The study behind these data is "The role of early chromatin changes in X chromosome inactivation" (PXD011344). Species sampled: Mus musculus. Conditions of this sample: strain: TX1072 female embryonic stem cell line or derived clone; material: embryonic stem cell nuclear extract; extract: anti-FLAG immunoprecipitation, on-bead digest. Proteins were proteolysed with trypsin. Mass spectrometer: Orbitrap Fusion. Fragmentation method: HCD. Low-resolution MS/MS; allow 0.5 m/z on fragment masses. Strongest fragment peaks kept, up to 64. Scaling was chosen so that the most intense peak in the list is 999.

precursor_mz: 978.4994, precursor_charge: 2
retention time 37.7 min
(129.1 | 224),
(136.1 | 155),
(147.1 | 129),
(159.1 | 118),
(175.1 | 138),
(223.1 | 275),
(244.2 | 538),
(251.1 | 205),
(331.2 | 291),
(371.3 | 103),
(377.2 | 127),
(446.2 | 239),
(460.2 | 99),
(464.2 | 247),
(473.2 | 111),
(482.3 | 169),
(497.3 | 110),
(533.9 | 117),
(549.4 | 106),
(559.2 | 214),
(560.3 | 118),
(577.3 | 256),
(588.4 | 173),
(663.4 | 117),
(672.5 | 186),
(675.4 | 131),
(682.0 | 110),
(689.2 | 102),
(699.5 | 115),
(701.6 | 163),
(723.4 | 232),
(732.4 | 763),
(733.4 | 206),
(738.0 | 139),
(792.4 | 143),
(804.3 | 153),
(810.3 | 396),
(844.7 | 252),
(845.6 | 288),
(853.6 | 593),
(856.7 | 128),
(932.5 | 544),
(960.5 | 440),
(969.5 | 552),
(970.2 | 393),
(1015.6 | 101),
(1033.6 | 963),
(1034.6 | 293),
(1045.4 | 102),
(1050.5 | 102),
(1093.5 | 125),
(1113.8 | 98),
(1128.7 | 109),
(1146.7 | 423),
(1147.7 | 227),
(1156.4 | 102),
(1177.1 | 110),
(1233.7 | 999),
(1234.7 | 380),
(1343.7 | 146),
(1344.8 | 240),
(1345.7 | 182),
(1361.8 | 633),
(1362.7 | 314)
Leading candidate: SYSGSIQSLTSIGSKESPK (prob. 99%)
Monoisotopic mass: 1954.9848 Da; Share of listed intensity explained: 75%; Bonds covered: 15 of 18; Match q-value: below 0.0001; Source protein: Rho GTPase-activating protein 42 (Arhgap42, B2RQE8); Residues: 716-734; Protein's organism: Mus musculus; Measured neutral mass: 1954.984 Da
Assignments:
147.1	y1 +K
244.2	y2 +P
331.2	y3 +S
460.2	y4 +E
588.4	y5 +K
675.4	y6 +S
732.4	y7 +G
845.6	y8 +I
932.5	y9 +S
1033.6	y10 +T
1146.7	y11 +L
1233.7	y12 +S
1361.8	y13 +Q
738.0	y14++ +I
853.6	y17++ +SGS
251.1	b2 +SY
482.3	b5 +SGS
723.4	b7 +IQ
129.1	y1-H2O
1015.6	y10-H2O
1128.7	y11-H2O
1343.7	y13-H2O
1344.8	y13-NH3
377.2	b4-H2O
464.2	b5-H2O
577.3	b6-H2O
792.4	b8-H2O
1093.5	b11-H2O
223.1	a2
810.3	b8 or y16++
969.5	precursor-H2O++
136.1	Y immonium
733.4	y7 13C
1034.6	y10 13C
1147.7	y11 13C
1234.7	y12 13C
1345.7	y13-NH3 13C
1362.7	y13 13C